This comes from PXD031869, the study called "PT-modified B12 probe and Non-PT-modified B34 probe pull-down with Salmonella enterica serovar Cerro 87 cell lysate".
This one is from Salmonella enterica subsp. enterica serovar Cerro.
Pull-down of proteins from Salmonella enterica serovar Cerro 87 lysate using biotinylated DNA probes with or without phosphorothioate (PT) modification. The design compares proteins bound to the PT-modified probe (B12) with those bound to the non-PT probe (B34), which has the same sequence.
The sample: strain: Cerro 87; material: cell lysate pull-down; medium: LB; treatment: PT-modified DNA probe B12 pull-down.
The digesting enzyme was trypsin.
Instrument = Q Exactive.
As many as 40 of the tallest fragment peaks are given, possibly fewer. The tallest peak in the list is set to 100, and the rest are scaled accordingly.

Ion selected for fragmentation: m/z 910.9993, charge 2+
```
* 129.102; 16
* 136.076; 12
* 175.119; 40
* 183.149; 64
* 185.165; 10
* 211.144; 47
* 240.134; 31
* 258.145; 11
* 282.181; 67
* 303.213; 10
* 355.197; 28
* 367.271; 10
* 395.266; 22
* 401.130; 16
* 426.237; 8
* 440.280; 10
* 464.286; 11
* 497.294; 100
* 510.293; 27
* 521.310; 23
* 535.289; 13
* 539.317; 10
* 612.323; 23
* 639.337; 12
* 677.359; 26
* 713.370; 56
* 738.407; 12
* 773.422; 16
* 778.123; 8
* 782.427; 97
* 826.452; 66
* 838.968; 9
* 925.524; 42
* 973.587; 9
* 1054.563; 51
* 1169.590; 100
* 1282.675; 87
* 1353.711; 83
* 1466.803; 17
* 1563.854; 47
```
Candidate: GSLPIALDEVITDGHKR 0.99
Modified residues: none
Chemical formula: C79H133N23O26
Monoisotopic mass: 1819.9792 Da
Measured neutral mass: 1819.984 Da
Peak identities:
```
* 129.102; 16 <?>
* 136.076; 12 <?>
* 175.119; 40 <y1>
* 183.149; 64 <internal-LP-28>
* 185.165; 10 <?>
* 211.144; 47 <internal-LP>
* 240.134; 31 <b3-18>
* 258.145; 11 <b3>
* 282.181; 67 <internal-PIA>
* 303.213; 10 <y2>
* 355.197; 28 <b4>
* 367.271; 10 <?>
* 395.266; 22 <internal-LPIA>
* 401.130; 16 <?>
* 426.237; 8 <?>
* 440.280; 10 <?>
* 464.286; 11 <?>
* 497.294; 100 <y4>
* 510.293; 27 <internal-PIALD>
* 521.310; 23 <b6-18>
* 535.289; 13 <?>
* 539.317; 10 <b6>
* 612.323; 23 <y5>
* 639.337; 12 <internal-PIALDE>
* 677.359; 26 <y12^2+>
* 713.370; 56 <y6>
* 738.407; 12 <?>
* 773.422; 16 <y14-18^2+>
* 778.123; 8 <?>
* 782.427; 97 <y14^2+>
* 826.452; 66 <y7>
* 838.968; 9 <y15^2+>
* 925.524; 42 <y8>
* 973.587; 9 <?>
* 1054.563; 51 <y9>
* 1169.590; 100 <y10>
* 1282.675; 87 <y11>
* 1353.711; 83 <y12>
* 1466.803; 17 <y13>
* 1563.854; 47 <y14>
```